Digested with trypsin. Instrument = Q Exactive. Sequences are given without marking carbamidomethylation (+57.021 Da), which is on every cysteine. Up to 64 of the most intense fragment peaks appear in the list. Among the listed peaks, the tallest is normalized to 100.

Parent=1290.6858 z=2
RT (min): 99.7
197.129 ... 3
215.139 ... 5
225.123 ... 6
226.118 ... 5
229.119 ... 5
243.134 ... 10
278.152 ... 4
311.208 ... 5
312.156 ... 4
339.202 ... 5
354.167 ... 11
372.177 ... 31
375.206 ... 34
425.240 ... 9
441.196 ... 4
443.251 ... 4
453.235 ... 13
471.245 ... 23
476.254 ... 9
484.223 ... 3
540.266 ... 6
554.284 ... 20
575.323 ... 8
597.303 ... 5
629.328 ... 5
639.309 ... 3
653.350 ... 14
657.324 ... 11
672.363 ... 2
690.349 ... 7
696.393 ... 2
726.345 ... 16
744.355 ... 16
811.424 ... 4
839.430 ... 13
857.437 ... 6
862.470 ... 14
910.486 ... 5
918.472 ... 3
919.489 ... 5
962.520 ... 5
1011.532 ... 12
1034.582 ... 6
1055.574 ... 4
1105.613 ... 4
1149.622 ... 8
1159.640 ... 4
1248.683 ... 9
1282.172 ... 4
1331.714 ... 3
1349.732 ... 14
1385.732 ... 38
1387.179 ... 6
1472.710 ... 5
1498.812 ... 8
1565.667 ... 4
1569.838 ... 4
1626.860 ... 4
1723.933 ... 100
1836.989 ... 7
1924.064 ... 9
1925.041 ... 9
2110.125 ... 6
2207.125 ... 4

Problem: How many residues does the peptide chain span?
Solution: A total of 23 residues.

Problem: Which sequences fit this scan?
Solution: EIEVWSLPGAIPEKIEVDVTPMK
How sure: 99%

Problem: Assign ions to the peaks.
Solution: 278.152 = y2+ | 375.206 = y3+ | 476.254 = y4+ | 575.323 = y5+ | 690.349 = y6+ | 918.472 = y8+ | 1159.640 = y10+ | 1385.732 = y12+ | 1498.812 = y13+ | 1569.838 = y14+ | 1626.860 = y15+ | 1723.933 = y16+ | 862.470 = y16++ | 1836.989 = y17+ | 1924.064 = y18+ | 962.520 = y18++ | 2110.125 = y19+ | 1055.574 = y19++ | 243.134 = b2+ | 372.177 = b3+ | 471.245 = b4+ | 657.324 = b5+ | 744.355 = b6+ | 857.437 = b7+ | 910.486 = y17-NH3++ | 225.123 = b2-H2O+ | 354.167 = b3-H2O+ | 453.235 = b4-H2O+ | 639.309 = b5-H2O+ | 726.345 = b6-H2O+ | 839.430 = b7-H2O+ | 215.139 = a2+ | 443.251 = a4+ | 629.328 = a5+ | 1282.172 = prec-NH3++ | 226.118 = int PGA | 229.119 = int EV | 339.202 = int LPGA | 696.393 = int PEKIEV

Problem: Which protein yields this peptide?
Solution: Large ribosomal subunit protein bL25 (rplY, Q1D293), residues 132 to 154.

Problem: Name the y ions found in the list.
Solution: y2, y3, y4, y5, y6, y8, y10, y12, y13, y14, y15, y16, y17, y18 and y19.